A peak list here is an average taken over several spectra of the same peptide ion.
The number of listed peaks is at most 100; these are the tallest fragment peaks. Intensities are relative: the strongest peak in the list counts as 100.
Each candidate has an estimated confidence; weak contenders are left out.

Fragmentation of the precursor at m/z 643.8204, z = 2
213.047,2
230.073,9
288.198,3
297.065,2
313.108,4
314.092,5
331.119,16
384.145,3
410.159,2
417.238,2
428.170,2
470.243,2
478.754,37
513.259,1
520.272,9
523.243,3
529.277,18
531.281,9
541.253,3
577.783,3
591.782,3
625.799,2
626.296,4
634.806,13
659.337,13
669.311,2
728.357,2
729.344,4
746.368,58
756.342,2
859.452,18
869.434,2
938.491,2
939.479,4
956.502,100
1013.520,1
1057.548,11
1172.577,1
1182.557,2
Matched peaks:
288.198  y2
417.238  y3
531.281  y4
659.337  y5
746.368  y6
859.452  y7
956.502  y8
478.754  y8++
1057.548  y9
529.277  y9++
1172.577  y10
230.073  b2
331.119  b3
428.170  b4
541.253  b5
756.342  b7
728.357  y6-H2O
729.344  y6-NH3
938.491  y8-H2O
939.479  y8-NH3
470.243  y8-NH3++
520.272  y9-H2O++
577.783  y10-H2O++
213.047  b2-NH3
313.108  b3-H2O
314.092  b3-NH3
410.159  b4-H2O
523.243  b5-H2O
513.259  a5
634.806  precursor-H2O++
669.311  int PISQNE
Rank 1: NDTPISQNEIR, 99%
PTMs: none
Formula: C52H87N17O21
Theoretical neutral mass: 1285.6262 Da
Bond coverage: 9 of 10

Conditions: Sample source (organism): Zea mays. The data were collected using CID fragmentation.